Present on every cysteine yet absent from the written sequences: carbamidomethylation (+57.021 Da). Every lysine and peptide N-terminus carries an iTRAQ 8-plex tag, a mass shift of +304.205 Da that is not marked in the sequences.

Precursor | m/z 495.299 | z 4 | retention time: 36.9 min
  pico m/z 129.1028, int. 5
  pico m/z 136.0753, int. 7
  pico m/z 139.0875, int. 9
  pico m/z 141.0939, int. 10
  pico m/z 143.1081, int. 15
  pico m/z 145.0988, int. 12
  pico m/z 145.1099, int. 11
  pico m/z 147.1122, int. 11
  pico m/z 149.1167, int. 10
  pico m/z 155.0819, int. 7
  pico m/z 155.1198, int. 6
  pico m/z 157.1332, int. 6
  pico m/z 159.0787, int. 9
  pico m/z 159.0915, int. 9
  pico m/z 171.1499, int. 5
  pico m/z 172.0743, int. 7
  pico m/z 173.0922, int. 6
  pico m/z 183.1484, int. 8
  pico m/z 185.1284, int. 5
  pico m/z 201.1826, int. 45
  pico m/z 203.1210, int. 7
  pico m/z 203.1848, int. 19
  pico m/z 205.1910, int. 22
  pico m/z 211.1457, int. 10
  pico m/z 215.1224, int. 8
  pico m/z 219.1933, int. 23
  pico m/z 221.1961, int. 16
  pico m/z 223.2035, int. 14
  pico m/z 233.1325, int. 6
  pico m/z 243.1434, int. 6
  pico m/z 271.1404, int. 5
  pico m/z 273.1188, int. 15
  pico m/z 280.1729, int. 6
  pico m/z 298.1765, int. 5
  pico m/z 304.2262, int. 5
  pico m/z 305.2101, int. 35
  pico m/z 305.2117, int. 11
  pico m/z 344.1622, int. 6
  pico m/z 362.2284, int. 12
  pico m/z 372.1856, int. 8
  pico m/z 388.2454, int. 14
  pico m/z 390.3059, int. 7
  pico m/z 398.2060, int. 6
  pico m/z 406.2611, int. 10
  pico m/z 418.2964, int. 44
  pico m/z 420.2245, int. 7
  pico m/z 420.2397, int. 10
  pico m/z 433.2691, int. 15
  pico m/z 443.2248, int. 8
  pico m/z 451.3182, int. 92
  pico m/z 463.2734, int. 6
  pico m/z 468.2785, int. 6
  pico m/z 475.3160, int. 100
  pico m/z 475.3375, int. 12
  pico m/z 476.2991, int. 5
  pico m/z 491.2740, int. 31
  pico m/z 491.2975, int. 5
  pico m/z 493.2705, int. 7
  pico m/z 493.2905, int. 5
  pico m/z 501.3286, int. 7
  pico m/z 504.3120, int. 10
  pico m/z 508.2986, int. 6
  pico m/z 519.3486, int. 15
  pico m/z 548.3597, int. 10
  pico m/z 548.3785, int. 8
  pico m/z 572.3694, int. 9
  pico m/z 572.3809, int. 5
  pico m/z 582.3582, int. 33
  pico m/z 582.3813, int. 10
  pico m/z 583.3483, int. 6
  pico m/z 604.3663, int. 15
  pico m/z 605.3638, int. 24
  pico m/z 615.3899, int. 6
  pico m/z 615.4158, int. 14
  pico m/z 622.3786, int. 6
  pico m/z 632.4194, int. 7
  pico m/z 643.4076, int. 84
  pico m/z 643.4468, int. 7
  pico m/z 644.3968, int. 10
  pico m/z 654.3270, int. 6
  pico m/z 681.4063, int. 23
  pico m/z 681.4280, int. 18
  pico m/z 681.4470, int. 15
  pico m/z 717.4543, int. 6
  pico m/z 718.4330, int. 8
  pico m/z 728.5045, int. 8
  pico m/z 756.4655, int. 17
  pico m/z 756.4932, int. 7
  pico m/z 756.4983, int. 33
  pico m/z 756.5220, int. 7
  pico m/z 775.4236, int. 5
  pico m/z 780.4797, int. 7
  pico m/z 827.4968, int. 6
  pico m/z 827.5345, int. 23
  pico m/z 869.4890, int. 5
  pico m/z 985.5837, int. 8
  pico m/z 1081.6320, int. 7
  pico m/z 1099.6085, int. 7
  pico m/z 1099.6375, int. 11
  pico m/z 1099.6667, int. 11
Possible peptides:
#1 LGPALATGNVVVMK	99%
Modifications: only the fixed ones; Chemical formula: C75[13C]14H156N22[15N]2O23S; Calculated monoisotopic mass: 1977.1906 Da; Backbone bonds with an ion: 10 of 13; From protein: Aldehyde dehydrogenase domain-containing protein (ALDH2, A0ABI8ADG5); Neutral mass: 1977.167 Da
Fragment assignments:
b2	475.3160
y1	451.3182
b4	643.4076
b1	418.2964
y2	582.3582
b6	827.5345
y3	681.4280
internal TGN	273.1188
a4	615.4158
whole tag	305.2117
b9	1099.6375
b3	572.3694
internal TGNV	372.1856
b5	756.4932
b9-H2O	1081.6320
a1	390.3059
internal GNV	271.1404

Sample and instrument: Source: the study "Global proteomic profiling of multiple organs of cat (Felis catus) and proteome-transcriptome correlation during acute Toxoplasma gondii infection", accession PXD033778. The sample material stems from Felis catus. Cats were orally infected with Toxoplasma gondii PRU cysts or given PBS, and six organs were harvested on day 7 post-infection. iTRAQ 8-plex proteomics compared infected and control cats in each organ. Conditions of this sample: time: 7 days post-infection. Digestion protease: trypsin. Acquired on TripleTOF 5600.